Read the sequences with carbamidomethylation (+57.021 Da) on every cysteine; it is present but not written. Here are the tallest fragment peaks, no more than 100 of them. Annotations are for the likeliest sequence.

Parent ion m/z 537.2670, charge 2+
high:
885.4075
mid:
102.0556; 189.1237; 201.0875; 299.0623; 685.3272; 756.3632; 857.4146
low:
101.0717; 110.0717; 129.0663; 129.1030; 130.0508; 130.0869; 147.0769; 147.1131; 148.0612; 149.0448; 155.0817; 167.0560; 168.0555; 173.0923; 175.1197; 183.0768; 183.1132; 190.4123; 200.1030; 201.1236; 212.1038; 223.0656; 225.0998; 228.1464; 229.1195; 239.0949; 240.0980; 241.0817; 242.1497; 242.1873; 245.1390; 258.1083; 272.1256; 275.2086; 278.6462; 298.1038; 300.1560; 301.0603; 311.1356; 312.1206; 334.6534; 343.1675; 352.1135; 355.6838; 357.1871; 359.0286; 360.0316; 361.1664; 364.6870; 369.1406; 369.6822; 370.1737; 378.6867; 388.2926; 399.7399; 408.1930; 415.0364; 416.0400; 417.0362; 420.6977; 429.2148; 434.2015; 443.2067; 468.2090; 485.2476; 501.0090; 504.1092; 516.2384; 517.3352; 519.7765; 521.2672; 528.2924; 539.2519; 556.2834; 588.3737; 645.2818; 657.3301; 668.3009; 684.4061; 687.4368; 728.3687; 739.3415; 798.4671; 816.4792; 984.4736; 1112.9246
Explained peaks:
* 189.1237 = y2 +VA
* 228.1464 = b2 +AR
* 357.1871 = b3 +E
* 485.2476 = b4 +Q
* 556.2834 = b5 +A
* 278.6462 = b5++
* 685.3272 = b6 +E
* 343.1675 = b6++
* 756.3632 = b7 +A
* 378.6867 = b7++
* 885.4075 = b8 +E
* 443.2067 = b8++
* 984.4736 = b9 +V
* 300.1560 = y3-H2O
* 539.2519 = b5-NH3
* 668.3009 = b6-NH3
* 334.6534 = b6-NH3++
* 739.3415 = b7-NH3
* 369.6822 = b7-H2O++
* 370.1737 = b7-NH3++
* 434.2015 = b8-H2O++
* 528.2924 = a5
* 657.3301 = a6
* 728.3687 = a7
* 857.4146 = a8
* 173.0923 = int AE-CO
* 183.0768 = int AE-H2O
* 200.1030 = int QA
* 201.0875 = int AE
* 201.1236 = int EV-CO
* 229.1195 = int EV
* 240.0980 = int EQ-H2O
* 258.1083 = int EQ
* 272.1256 = int AEA
* 101.0717 = imm. Q
* 102.0556 = imm. E
Proposed peptide: AREQAEAEVA, 0.99
Elemental formula: C43H72N14O18; Intensity explained: 67%; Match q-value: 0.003; Precursor neutral mass: 1072.519 Da; Order not shown by the fragments: A1-R2

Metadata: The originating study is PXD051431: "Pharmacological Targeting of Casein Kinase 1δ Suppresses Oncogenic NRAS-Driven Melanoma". Sample organism: Homo sapiens. Sample details: strain: SK-MEL-103; material: cells; treatment: bait: FLAG-S-NRAS Q61R; extract: tandem affinity purification (anti-FLAG then S-protein). Proteolysis was carried out with trypsin. Data were collected with HCD fragmentation on Q Exactive.